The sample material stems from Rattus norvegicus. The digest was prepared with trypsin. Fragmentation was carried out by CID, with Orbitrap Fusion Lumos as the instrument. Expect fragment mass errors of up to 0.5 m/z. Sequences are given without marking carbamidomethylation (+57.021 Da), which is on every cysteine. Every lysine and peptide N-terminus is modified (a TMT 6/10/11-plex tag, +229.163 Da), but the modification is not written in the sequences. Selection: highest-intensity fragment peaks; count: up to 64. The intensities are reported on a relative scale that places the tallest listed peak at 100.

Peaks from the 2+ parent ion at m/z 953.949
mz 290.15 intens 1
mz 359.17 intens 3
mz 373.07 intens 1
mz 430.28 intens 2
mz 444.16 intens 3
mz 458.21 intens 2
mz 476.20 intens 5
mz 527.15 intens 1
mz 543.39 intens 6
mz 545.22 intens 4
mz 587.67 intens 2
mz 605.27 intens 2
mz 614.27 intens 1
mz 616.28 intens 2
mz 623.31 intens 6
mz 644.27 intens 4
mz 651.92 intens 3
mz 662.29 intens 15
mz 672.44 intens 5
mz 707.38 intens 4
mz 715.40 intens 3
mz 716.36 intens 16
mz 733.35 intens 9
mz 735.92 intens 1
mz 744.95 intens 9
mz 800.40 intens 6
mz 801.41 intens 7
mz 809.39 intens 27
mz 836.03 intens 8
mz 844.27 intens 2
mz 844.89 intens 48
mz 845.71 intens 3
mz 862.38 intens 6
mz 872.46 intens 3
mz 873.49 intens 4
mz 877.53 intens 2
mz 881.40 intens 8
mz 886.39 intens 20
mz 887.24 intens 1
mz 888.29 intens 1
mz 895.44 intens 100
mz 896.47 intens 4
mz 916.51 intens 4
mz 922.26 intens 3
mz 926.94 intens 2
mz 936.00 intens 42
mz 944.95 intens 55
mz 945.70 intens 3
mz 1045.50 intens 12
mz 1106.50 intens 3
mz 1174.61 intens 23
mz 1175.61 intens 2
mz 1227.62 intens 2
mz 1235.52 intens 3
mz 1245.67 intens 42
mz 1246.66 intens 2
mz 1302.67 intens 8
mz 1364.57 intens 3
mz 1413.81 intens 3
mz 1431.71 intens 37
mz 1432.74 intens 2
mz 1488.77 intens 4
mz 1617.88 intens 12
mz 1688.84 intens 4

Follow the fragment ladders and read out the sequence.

Precursor m/z = 953.949, charge = 2+, neutral mass = 1905.883 Da.

The y series is read from the C-terminus and starts from water plus a proton (19.018):
y(n) 290.15: +271.13 = a gap consistent with D + R
y(n) 476.20: +186.05 = a gap consistent with W, or A + D, or E + G, or S + V
y(n) 605.27: +129.07 = E
y(n) 662.29: +57.02 = G
y(n) 733.35: +71.06 = A
y(n) 862.38: +129.03 = E
y(n) 1106.50: +244.12 = a gap consistent with D + E, or F + P, or L/I + M, or M(+15.99) + P
y(n) 1235.52: +129.02 = E
y(n) 1364.57: +129.05 = E
The whole peptide (MH+) lies 542.32 above the last y ion, matching a stretch of undetermined residues

b series, N-terminal residue first, counted from a proton (1.007):
b2 430.28: +429.27 = a gap consistent with A + E, or L/I + S, or T + V, after taking off the terminal +229.16
b3 543.39: +113.11 = L/I
b4 672.44: +129.05 = E
b5 801.41: +128.97 = E
b6 916.51: +115.10 = D
b7 1045.50: +128.99 = E
b8 1174.61: +129.11 = E
b9 1245.67: +71.06 = A
b10 1302.67: +57.00 = G
b11 1431.71: +129.04 = E
b12 1488.77: +57.06 = G
b13 1617.88: +129.11 = E
b14 1688.84: +70.96 = A
Last b ion to MH+ minus water: 200.04 = a gap consistent with A + E, or L/I + S, or T + V

Sequence with mass gaps: <429.27>LEEDEEAGEGEA<200.04>. Any L could be I.

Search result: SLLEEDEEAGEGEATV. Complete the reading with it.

429.27 Da is [TMT6plex]-SL, whose residues add up to 429.279.
200.04 Da is TV, whose residues add up to 200.116.
The peptide's calculated mass is 1905.889 Da.

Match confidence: very high, 99%
What each peak is: 944.95 (p-H2O^2+), 1245.67 (b9), 1431.71 (b11), 1174.61 (b8), 662.29 (y7), 1045.50 (b7), 1617.88 (b13), 733.35 (y8), 1302.67 (b10), 801.41 (b5), 862.38 (y9), 543.39 (b3), 476.20 (y5), 672.44 (b4), 644.27 (y7-H2O), 1688.84 (b14), 1488.77 (b12), 916.51 (b6), 1106.50 (y11), 1413.81 (b11-H2O), 1364.57 (y13), 1235.52 (y12), 715.40 (y8-H2O), 458.21 (y5-H2O), 430.28 (b2), 1246.66 (b9 isotope), 605.27 (y6), 1175.61 (b8 isotope), 1227.62 (b9-H2O), 1432.74 (b11 isotope), 290.15 (y3)